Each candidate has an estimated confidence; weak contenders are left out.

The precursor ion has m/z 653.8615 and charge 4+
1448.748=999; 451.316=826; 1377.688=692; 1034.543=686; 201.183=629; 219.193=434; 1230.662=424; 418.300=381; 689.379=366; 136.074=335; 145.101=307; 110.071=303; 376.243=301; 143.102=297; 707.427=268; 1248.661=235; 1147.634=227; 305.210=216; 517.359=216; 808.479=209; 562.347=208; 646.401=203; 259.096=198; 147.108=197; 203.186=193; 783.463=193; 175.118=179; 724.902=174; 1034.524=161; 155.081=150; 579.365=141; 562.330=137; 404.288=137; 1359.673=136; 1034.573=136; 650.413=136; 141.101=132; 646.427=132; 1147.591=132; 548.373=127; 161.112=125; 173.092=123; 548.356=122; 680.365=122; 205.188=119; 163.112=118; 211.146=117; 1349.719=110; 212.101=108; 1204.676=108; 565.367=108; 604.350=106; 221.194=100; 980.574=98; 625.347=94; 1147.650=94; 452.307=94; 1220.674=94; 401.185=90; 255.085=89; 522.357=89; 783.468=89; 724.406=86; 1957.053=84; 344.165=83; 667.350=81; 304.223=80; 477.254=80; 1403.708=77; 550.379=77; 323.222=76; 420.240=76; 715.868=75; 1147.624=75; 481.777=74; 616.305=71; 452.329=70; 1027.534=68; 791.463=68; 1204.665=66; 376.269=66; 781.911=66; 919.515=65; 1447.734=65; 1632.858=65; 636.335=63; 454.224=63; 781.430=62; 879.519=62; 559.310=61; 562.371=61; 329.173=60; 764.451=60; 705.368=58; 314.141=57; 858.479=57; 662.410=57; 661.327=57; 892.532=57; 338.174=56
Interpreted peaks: 305.21 [tag ion]; 404.29 [b1]; 451.32 [y1]; 481.78 [y7-H2O(2+)]; 562.35 [y2-NH3]; 650.41 [y3]; 680.37 [b9-H2O(2+)]; 707.43 [y4]; 715.87 [b10-H2O(2+)]; 724.41 [y12-H2O(2+)]; 724.90 [y12-NH3(2+)]; 781.43 [b11(2+)]; 791.46 [y5-NH3]; 808.48 [y5]; 879.52 [y6]; 919.52 [b5]; 980.57 [y7]; 1034.54 [b6]; 1034.57 [y8-NH3]; 1147.62 [b7]; 1147.65 [y9-NH3]; 1220.67 [a8]; 1230.66 [b8-H2O]; 1248.66 [b8]; 1448.75 [b10]; 1632.86 [b12]
Peptide matches:
1) [iTRAQ8plex]-VRTEEDLTEAIATATGAQK[iTRAQ8plex] (confidence 0.99)
Calculated mass: 2611.4278 Da
Precursor error: -4.2 ppm
Share of listed intensity explained: 35%
Bonds covered: 13 of 18
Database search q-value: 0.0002
Order not shown by the fragments: R2-E5, E9-A10, A17-Q18

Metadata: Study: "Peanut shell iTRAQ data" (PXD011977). Sample: Arachis hypogaea. Sample conditions: run type: fraction series; material: shell; extract: high-pH reversed-phase peptide fraction; itraq channels: mixed treatment conditions. Cleaved with trypsin. Analysis was carried out on TripleTOF 5600.